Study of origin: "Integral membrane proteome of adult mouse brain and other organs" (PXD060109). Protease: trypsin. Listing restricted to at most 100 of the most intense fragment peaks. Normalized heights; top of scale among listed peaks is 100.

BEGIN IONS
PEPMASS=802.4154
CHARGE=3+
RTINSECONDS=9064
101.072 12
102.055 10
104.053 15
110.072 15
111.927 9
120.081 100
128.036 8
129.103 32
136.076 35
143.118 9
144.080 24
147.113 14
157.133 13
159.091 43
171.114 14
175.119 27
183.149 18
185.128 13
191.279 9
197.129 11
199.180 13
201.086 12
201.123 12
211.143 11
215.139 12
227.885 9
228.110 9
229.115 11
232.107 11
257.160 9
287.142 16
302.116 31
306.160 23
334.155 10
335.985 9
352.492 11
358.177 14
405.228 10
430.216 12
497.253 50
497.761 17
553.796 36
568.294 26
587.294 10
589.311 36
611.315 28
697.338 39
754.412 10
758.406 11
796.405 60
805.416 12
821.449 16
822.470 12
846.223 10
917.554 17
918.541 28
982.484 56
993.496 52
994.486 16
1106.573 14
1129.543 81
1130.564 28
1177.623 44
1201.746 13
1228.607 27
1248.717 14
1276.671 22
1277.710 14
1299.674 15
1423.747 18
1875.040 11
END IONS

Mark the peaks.
* 102.055 = imm. E
* 104.053 = imm. M
* 120.081 = imm. F
* 136.076 = imm. Y
* 143.118 = internal-AV-CO
* 157.133 = internal-LA-CO
* 159.091 = imm. W
* 171.114 = internal-AV
* 175.119 = y1
* 183.149 = internal-PI-CO
* 185.128 = internal-LA
* 211.143 = internal-PI
* 306.160 = y2
* 334.155 = internal-FW
* 405.228 = y3
* 497.253 = b8++
* 553.796 = b9++
* 568.294 = y4
* 589.311 = b10++
* 611.315 = b5
* 697.338 = y5
* 796.405 = y6
* 805.416 = b13++
* 821.449 = b7
* 982.484 = y7
* 993.496 = b8
* 1106.573 = b9
* 1129.543 = y8
* 1177.623 = b10
* 1228.607 = y9
* 1276.671 = b11
* 1299.674 = y10
* 1423.747 = b12

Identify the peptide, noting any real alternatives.
DRPIEPLD[+57.0215]LAVFWVEYVMR (probable, 90%)

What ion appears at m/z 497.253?
Assignment for m/z 497.253: b8++, i.e. the first 8 residues (DRPIEPLD), charge 2+.

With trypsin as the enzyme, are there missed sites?
It has none.

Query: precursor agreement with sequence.
Calc. m/z 802.4156, error -0.2 ppm.

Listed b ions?
b5, b7, b8, b9, b10, b11, b12 and b13.